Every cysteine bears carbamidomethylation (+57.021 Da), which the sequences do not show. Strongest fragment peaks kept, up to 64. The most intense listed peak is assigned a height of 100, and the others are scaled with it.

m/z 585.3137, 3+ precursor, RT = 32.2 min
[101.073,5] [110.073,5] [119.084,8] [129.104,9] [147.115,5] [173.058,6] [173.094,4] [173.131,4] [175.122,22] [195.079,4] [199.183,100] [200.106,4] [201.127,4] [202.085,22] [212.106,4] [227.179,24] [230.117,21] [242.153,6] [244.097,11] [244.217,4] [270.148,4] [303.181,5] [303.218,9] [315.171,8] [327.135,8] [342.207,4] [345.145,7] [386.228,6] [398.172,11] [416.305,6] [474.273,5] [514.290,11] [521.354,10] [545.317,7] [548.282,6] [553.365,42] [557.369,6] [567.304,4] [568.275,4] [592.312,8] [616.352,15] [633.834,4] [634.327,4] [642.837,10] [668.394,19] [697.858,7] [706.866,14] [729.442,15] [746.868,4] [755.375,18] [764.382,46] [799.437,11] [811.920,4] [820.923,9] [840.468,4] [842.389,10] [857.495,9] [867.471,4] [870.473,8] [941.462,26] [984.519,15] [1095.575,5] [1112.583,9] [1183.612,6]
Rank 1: IIDGATAQNAMN(deam)HIKR - near certain, 99%
Calculated mass: 1752.8941 Da
Share of listed intensity explained: 66%
Backbone bonds with an ion: 14 of 15
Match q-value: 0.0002
Residues the ladder does not order: G4-A5
Peak identities:
101.073  imm. Q
110.073  imm. H
173.058  internal-DG
173.094  internal-AT
175.122  y1
199.183  a2
200.106  internal-AQ
212.106  internal-GAT-H2O
227.179  b2
230.117  internal-GAT
244.097  internal-DGA
303.218  y2
342.207  b3
345.145  internal-DGAT
416.305  y3
548.282  y9-NH3(2+)
553.365  y4
592.312  y10(2+)
633.834  y11-H2O(2+)
634.327  y11-NH3(2+)
642.837  y11(2+)
668.394  y5
697.858  y13-H2O(2+)
706.866  y13(2+)
755.375  y14-H2O(2+)
764.382  y14(2+)
799.437  y6
811.920  y15-H2O(2+)
820.923  y15(2+)
870.473  y7
984.519  y8
1112.583  y9
1183.612  y10

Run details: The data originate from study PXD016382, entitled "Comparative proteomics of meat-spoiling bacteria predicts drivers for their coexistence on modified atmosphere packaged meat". Enzymatic digestion was performed using trypsin. Setup: Q Exactive HF-X, HCD.